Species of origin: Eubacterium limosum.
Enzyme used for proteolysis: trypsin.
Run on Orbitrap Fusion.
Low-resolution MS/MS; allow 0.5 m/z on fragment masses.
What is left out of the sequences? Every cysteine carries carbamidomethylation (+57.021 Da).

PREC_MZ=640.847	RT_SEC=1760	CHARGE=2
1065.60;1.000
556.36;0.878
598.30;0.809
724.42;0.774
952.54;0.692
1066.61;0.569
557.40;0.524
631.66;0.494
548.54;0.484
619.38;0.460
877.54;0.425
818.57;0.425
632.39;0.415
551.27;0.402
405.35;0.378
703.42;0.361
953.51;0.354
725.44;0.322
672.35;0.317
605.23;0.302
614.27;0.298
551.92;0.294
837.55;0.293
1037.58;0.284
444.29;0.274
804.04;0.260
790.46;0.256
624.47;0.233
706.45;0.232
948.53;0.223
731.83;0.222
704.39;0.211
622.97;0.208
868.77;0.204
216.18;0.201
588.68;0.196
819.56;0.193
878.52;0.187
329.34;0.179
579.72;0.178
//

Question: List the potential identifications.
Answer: SKIDIFEGFPK
ID confidence: very strong, 99%

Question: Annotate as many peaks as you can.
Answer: 216.18 (b2) | 329.34 (b3) | 444.29 (b4) | 631.66 (parent-H2O²⁺) | 706.45 (y6-H2O) | 724.42 (y6) | 725.44 (y6 M+1) | 837.55 (y7) | 952.54 (y8) | 953.51 (y8 M+1) | 1037.58 (b9) | 1065.60 (y9) | 1066.61 (y9 M+1)

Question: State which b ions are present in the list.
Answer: b2, b3, b4 and b9.

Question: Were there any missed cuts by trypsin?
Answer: Uncut after K2; total 1.

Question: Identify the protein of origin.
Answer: Adenine phosphoribosyltransferase (apt, A0AAC9W333), residues 5 to 15.